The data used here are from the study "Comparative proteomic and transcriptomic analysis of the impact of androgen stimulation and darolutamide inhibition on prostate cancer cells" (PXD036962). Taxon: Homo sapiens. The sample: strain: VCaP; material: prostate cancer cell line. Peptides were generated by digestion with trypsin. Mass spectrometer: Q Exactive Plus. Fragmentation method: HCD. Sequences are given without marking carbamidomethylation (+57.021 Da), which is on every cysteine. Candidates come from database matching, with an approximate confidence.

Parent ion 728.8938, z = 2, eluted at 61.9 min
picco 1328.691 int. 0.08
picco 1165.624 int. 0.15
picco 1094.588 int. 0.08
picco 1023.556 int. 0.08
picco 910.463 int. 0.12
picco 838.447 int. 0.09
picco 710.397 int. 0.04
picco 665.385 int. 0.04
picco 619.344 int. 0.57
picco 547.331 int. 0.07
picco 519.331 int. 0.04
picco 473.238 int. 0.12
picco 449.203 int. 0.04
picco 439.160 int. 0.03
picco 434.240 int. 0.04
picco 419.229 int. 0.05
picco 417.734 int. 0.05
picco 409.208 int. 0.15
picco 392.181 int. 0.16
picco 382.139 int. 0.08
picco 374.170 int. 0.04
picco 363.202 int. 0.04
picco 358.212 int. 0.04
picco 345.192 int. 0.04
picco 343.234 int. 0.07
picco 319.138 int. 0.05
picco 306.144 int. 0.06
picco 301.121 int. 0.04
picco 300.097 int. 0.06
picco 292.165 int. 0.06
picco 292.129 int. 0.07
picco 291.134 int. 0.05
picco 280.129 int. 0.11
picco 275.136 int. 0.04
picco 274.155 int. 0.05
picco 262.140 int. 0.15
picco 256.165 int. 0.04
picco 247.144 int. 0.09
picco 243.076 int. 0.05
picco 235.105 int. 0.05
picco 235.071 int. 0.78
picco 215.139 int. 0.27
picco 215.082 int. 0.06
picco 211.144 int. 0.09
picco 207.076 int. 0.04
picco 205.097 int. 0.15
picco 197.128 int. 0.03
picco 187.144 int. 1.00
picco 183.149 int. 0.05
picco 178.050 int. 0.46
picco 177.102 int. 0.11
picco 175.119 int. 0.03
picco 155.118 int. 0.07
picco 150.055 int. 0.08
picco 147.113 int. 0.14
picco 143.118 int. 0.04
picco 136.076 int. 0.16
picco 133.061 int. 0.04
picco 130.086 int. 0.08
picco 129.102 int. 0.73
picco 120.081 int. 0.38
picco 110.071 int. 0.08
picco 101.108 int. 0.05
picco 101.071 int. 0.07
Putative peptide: KYAALYQPLFDK
Est. probability: 0.99
Elemental formula: C71H105N15O18; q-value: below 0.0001; Taxon: Homo sapiens; Measured neutral mass: 1455.773 Da; Order taken from the database: Y6-Q7, P8-L9
Ion assignments:
picco 1328.691 int. 0.08 "y11"
picco 1165.624 int. 0.15 "y10"
picco 1094.588 int. 0.08 "y9"
picco 1023.556 int. 0.08 "y8"
picco 910.463 int. 0.12 "y7"
picco 838.447 int. 0.09 "b7"
picco 710.397 int. 0.04 "?"
picco 665.385 int. 0.04 "?"
picco 619.344 int. 0.57 "y5"
picco 547.331 int. 0.07 "?"
picco 519.331 int. 0.04 "?"
picco 473.238 int. 0.12 "int(PLFD)"
picco 449.203 int. 0.04 "?"
picco 439.160 int. 0.03 "?"
picco 434.240 int. 0.04 "b4"
picco 419.229 int. 0.05 "int(YAAL)"
picco 417.734 int. 0.05 "?"
picco 409.208 int. 0.15 "y3"
picco 392.181 int. 0.16 "y3-NH3"
picco 382.139 int. 0.08 "?"
picco 374.170 int. 0.04 "?"
picco 363.202 int. 0.04 "b3"
picco 358.212 int. 0.04 "int(PLF)"
picco 345.192 int. 0.04 "b3-H2O"
picco 343.234 int. 0.07 "?"
picco 319.138 int. 0.05 "?"
picco 306.144 int. 0.06 "int(YAA)"
picco 301.121 int. 0.04 "?"
picco 300.097 int. 0.06 "?"
picco 292.165 int. 0.06 "b2"
picco 292.129 int. 0.07 "?"
picco 291.134 int. 0.05 "?"
picco 280.129 int. 0.11 "?"
picco 275.136 int. 0.04 "b2-NH3"
picco 274.155 int. 0.05 "b2-H2O"
picco 262.140 int. 0.15 "y2"
picco 256.165 int. 0.04 "int(AAL)"
picco 247.144 int. 0.09 "?"
picco 243.076 int. 0.05 "?"
picco 235.105 int. 0.05 "?"
picco 235.071 int. 0.78 "?"
picco 215.139 int. 0.27 "?"
picco 215.082 int. 0.06 "?"
picco 211.144 int. 0.09 "?"
picco 207.076 int. 0.04 "?"
picco 205.097 int. 0.15 "?"
picco 197.128 int. 0.03 "?"
picco 187.144 int. 1.00 "?"
picco 183.149 int. 0.05 "?"
picco 178.050 int. 0.46 "?"
picco 177.102 int. 0.11 "?"
picco 175.119 int. 0.03 "?"
picco 155.118 int. 0.07 "?"
picco 150.055 int. 0.08 "?"
picco 147.113 int. 0.14 "y1"
picco 143.118 int. 0.04 "?"
picco 136.076 int. 0.16 "immonium Y"
picco 133.061 int. 0.04 "?"
picco 130.086 int. 0.08 "y1-NH3"
picco 129.102 int. 0.73 "y1-H2O"
picco 120.081 int. 0.38 "immonium F"
picco 110.071 int. 0.08 "?"
picco 101.108 int. 0.05 "a1"
picco 101.071 int. 0.07 "immonium Q"